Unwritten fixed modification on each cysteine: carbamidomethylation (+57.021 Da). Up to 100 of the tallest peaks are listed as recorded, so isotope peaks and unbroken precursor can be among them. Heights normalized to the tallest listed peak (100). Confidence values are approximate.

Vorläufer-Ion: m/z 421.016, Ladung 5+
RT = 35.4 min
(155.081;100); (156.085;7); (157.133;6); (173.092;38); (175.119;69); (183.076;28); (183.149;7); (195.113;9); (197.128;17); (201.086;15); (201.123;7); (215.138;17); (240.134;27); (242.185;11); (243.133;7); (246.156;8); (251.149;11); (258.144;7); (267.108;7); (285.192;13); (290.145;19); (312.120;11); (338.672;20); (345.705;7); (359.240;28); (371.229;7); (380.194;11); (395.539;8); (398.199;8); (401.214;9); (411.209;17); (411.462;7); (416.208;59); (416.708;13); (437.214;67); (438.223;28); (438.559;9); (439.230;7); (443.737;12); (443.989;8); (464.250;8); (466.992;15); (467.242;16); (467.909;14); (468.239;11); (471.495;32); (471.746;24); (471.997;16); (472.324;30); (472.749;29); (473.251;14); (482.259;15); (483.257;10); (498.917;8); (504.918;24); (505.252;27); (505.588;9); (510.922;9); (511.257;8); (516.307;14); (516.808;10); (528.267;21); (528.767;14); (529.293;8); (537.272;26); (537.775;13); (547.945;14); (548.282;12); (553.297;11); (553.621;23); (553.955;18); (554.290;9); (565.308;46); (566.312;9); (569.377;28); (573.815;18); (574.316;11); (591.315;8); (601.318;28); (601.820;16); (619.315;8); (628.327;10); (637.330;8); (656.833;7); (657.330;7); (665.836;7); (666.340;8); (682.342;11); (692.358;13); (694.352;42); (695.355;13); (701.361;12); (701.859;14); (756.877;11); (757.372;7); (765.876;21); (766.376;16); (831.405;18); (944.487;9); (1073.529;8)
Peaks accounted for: 175.119 (y1 +R), 290.145 (y2 +D), 437.214 (y3 +F), 565.308 (y4 +K), 694.352 (y5 +E), 831.405 (y6 +H), 416.208 (y6(2+)), 944.487 (y7 +L), 472.749 (y7(2+)), 1073.529 (y8 +E), 537.272 (y8(2+)), 601.318 (y9(2+) +K), 401.214 (y9(3+)), 665.836 (y10(2+) +E), 701.361 (y11(2+) +A), 467.909 (y11(3+)), 765.876 (y12(2+) +E), 510.922 (y12(3+)), 553.621 (y13(3+) +K), 591.315 (y14(3+) +L), 201.086 (b2 +EA), 338.672 (y5-H2O(2+)), 528.267 (y8-H2O(2+)), 656.833 (y10-H2O(2+)), 692.358 (y11-H2O(2+)), 756.877 (y12-H2O(2+)), 183.076 (b2-H2O), 312.120 (b3-H2O), 553.297 (b5-H2O), 682.342 (b6-H2O), 173.092 (a2), 215.138 (int EL-CO), 240.134 (int KE-H2O), 242.185 (int LK), 243.133 (int EL), 251.149 (int LH), 258.144 (int KE), 267.108 (int HE), 371.229 (int ELK), 380.194 (int ELH), 416.708 (y6(2+) iso1), 468.239 (y11(3+) iso1), 473.251 (y7(2+) iso1), 511.257 (y12(3+) iso1), 528.767 (y8-H2O(2+) iso1), 537.775 (y8(2+) iso1), 553.955 (y13(3+) iso1), 554.290 (y13(3+) iso2), 566.312 (y4 iso1), 601.820 (y9(2+) iso1), 657.330 (y10-H2O(2+) iso1), 666.340 (y10(2+) iso1), 695.355 (y5 iso1), 701.859 (y11(2+) iso1), 766.376 (y12(2+) iso1)
Peptide matches:
  EAELKEAEKELHEKFDR [99%]
Calculated mass: 2100.0487 Da | Backbone bonds with an ion: 15 of 16 | Taxon: Homo sapiens | Residues the ladder does not order: E1-A2

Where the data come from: organism=Homo sapiens. Conditions of this sample: clinical group: rheumatoid arthritis; material: CD4+ T cells; treatment: tocilizumab; time: 4 months; method: LC-MS/MS Q Exactive. Digested with trypsin. The spectra were recorded with HCD fragmentation.